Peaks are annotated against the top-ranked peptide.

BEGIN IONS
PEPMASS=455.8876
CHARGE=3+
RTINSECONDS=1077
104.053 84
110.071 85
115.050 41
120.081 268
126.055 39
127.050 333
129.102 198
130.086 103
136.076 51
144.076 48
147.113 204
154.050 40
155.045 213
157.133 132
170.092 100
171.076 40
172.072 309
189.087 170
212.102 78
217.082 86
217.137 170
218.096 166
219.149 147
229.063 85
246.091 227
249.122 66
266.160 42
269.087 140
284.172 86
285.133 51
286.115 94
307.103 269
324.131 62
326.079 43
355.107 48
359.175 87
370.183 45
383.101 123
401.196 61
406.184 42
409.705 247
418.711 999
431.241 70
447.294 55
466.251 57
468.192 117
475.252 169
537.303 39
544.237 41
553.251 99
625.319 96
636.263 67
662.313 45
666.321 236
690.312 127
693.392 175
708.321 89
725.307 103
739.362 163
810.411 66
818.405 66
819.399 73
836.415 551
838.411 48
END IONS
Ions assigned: y1 = 147.113; y2 = 284.172; y3 = 431.241; y5 = 625.319; y6 = 739.362; y6²⁺ = 370.183; y7 = 836.415; y7²⁺ = 418.711; y8²⁺ = 475.252; b2 = 172.072; b3 = 286.115; y1-H2O = 129.102; y1-NH3 = 130.086; y2-H2O = 266.160; b2-NH3 = 155.045; b3-NH3 = 269.087; a2 = 144.076; internal PN = 212.102; internal NM-CO = 218.096; internal NM = 246.091; internal HF = 285.133; internal NMI = 359.175; internal PNGH = 406.184; internal PNGHF = 553.251; internal PNGHFH = 690.312; imm M = 104.053; imm H = 110.071; imm F = 120.081
Match: GNNMIPNGHFHK (high, 99%)
Elemental formula: C59H88N20O16S
Mass error: +0.1 ppm
Cleavages seen: 9 of 11
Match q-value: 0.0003
Order taken from the database: G1-N2, G8-H9

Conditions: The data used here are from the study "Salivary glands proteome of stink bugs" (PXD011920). Recorded for this sample: material: salivary glands (mature females); extract: soluble protein, trypsin digest. Protease: trypsin. The mass spectrometer used for acquisition was Q Exactive Plus.